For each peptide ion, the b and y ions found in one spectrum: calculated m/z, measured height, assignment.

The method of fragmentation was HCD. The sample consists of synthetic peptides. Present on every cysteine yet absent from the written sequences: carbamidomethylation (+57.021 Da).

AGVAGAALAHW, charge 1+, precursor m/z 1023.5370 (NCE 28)
205.097(13) = y1
228.134(25) = b3
299.171(26) = b4
342.156(1000) = y2
356.193(46) = b5
413.193(521) = y3
427.230(186) = b6
498.267(369) = b7
526.277(283) = y4
597.314(235) = y5
611.351(445) = b8
668.352(77) = y6
682.388(455) = b9
725.373(193) = y7
796.410(153) = y8
819.447(811) = b10
895.478(31) = y9
952.500(14) = y10

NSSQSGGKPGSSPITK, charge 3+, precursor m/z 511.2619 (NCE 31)
147.113(99) = y1
202.082(373) = b2
248.160(269) = y2
289.114(51) = b3
361.245(10) = y3
393.721(312) = y8++
417.173(29) = b4
457.769(46) = y9++
458.297(137) = y4
486.280(30) = y10++
504.205(21) = b5
514.790(285) = y11++
545.329(31) = y5
558.306(783) = y12++
622.336(257) = y13++
632.361(38) = y6
665.852(698) = y14++
689.383(146) = y7
709.368(271) = y15++
786.436(1000) = y8
914.531(23) = y9
971.552(30) = y10
1028.573(48) = y11
1115.605(61) = y12

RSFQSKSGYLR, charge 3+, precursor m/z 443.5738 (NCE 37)
175.119(362) = y1
196.108(8) = b3++
226.137(6) = y3++
244.140(81) = b2
260.137(7) = b4++
288.203(77) = y2
362.211(6) = y6++
391.209(302) = b3
411.217(50) = b7++
439.728(9) = b8++
451.266(71) = y3
508.288(338) = y4
519.267(246) = b4
595.320(1000) = y5
606.299(158) = b5
723.415(99) = y6
734.394(40) = b6
810.447(89) = y7
938.505(8) = y8

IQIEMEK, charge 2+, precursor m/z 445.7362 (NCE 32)
147.113(307) = y1
242.150(494) = b2
276.155(277) = y2
355.234(17) = b3
407.196(506) = y3
536.238(359) = y4
649.323(1000) = y5
777.381(397) = y6

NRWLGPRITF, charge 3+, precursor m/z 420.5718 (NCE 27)
166.086(1000) = y1
229.119(72) = b3++
267.134(47) = y2
271.151(115) = b2
314.172(33) = b5++
317.190(94) = y5++
440.749(315) = b7++
457.231(221) = b3
497.291(103) = b8++
536.319(30) = y4
547.815(543) = b9++
570.315(74) = b4
573.333(24) = y9++
627.336(109) = b5
633.372(461) = y5
690.393(398) = y6

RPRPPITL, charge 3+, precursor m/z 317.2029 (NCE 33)
132.102(528) = y1
205.635(138) = b3++
233.150(181) = y2
254.161(1000) = b2
302.688(521) = b5++
346.234(163) = y3
359.230(226) = b6++
409.753(43) = b7++
410.262(121) = b3
604.368(76) = b5
717.452(19) = b6

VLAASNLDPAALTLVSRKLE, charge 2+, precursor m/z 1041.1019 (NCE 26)
213.160(91) = b2
284.197(144) = b3
355.234(74) = b4
442.266(39) = b5
545.341(20) = y4
556.309(76) = b6
632.373(129) = y5
649.396(83) = y12++
669.393(109) = b7
706.909(30) = y13++
731.441(63) = y6
784.420(445) = b8
820.473(43) = y15++
844.525(45) = y7
863.989(71) = y16++
899.507(118) = y17++
911.033(35) = b18++
935.026(160) = y18++
945.573(95) = y8
952.510(28) = b10
967.575(191) = b19++
991.568(34) = y19++
1023.547(51) = b11
1058.657(94) = y9
1129.694(55) = y10
1136.631(25) = b12
1200.731(24) = y11
1237.679(13) = b13
1297.784(1000) = y12
1412.811(254) = y13
1525.895(96) = y14
1639.938(45) = y15
1726.970(68) = y16
1798.007(17) = y17

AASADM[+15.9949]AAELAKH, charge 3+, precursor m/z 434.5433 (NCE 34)
143.081(290) = b2
156.077(1000) = y1
230.114(26) = b3
284.172(146) = y2
299.171(12) = y5++
334.690(22) = y6++
355.209(107) = y3
370.208(23) = y7++
416.178(13) = b5
443.726(70) = y8++
468.293(72) = y4
501.240(93) = y9++
536.758(39) = y10++
563.213(31) = b6
580.274(29) = y11++
597.336(115) = y5
615.793(13) = y12++
668.373(161) = y6
739.410(133) = y7
886.445(24) = y8
1001.472(26) = y9

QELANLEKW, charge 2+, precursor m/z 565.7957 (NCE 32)
205.097(342) = y1
258.108(364) = b2
333.192(1000) = y2
345.184(10) = y5++
371.193(134) = b3
437.245(41) = y7++
442.230(35) = b4
462.235(290) = y3
463.751(121) = b8++
556.273(55) = b5
575.319(244) = y4
689.362(429) = y5
760.399(476) = y6
798.399(25) = b7
873.483(323) = y7
926.494(39) = b8
1002.525(66) = y8

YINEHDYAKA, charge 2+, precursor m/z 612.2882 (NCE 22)
218.150(280) = y2
277.155(257) = b2
391.198(109) = b3
452.250(167) = y4
474.215(442) = y8++
530.757(129) = y9++
567.277(151) = y5
567.764(716) = b9++
657.299(103) = b5
704.336(212) = y6
772.326(229) = b6
833.379(105) = y7
935.389(221) = b7
947.422(865) = y8
1006.427(1000) = b8